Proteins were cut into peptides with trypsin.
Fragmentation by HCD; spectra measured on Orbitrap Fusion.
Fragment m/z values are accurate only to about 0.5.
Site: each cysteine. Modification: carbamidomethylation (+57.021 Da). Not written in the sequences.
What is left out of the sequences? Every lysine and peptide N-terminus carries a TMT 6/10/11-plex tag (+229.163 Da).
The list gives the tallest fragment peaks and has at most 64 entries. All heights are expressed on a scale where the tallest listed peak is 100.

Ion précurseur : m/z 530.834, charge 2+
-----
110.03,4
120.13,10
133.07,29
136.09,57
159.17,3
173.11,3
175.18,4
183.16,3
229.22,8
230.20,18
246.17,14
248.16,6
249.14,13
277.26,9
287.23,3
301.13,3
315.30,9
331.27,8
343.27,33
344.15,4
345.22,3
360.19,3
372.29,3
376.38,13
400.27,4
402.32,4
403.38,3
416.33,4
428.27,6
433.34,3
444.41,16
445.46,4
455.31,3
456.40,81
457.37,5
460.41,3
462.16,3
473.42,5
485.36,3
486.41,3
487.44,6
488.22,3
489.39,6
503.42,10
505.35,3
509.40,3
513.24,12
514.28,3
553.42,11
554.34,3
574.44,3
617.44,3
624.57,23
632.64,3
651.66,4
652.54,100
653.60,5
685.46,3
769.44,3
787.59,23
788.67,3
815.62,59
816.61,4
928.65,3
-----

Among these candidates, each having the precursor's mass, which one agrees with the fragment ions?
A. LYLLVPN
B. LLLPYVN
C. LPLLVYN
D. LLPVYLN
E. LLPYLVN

D

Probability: 98%
Labelled peaks: 133.07 -> y1, 246.17 -> y2, 343.27 -> b1, 456.40 -> b2, 553.42 -> b3, 652.54 -> b4, 815.62 -> b5, 928.65 -> b6, 229.22 -> y2-NH3, 315.30 -> a1, 624.57 -> a4, 787.59 -> a5, 136.09 -> immonium Y, 457.37 -> b2 13C, 554.34 -> b3 13C, 653.60 -> b4 13C, 816.61 -> b5 13C